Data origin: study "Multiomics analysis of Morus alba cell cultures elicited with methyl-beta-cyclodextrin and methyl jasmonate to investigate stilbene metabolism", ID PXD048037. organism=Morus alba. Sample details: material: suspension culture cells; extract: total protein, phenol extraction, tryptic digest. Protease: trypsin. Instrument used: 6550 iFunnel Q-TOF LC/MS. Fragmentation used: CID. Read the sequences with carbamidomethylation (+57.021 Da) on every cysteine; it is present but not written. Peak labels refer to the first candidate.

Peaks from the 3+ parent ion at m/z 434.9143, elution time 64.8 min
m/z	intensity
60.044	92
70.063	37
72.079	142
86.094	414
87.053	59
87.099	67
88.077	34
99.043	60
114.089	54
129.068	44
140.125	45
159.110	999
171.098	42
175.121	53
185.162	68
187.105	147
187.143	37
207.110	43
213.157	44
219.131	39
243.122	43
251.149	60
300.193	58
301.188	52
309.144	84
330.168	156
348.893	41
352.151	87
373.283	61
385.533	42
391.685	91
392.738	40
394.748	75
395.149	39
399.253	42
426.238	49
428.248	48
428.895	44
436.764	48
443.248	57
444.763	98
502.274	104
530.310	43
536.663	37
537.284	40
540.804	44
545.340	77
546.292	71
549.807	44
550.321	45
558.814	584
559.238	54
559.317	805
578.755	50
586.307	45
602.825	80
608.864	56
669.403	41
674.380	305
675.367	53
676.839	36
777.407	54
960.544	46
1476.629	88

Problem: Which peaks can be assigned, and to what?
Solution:
ion	m/z
y_1 +R	175.12
y_4 +ELK	545.34
y_5 +E	674.38
y_7^2 +TI	444.76
y_8^2 +D	502.27
y_9^2 +I	558.81
b_2 +SV	187.11
b_3 +I	300.19
y_9-H2O^2	549.81
a_1	60.04
a_2	159.11
int. VI	213.16
int. IDT	330.17
int. IDTI	443.25
imm(V)	72.08
imm(L/I)	86.09
imm(L/I) 13C	87.10
y_9^2 13C	559.32

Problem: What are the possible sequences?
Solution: SVIDTIEELKR (99%)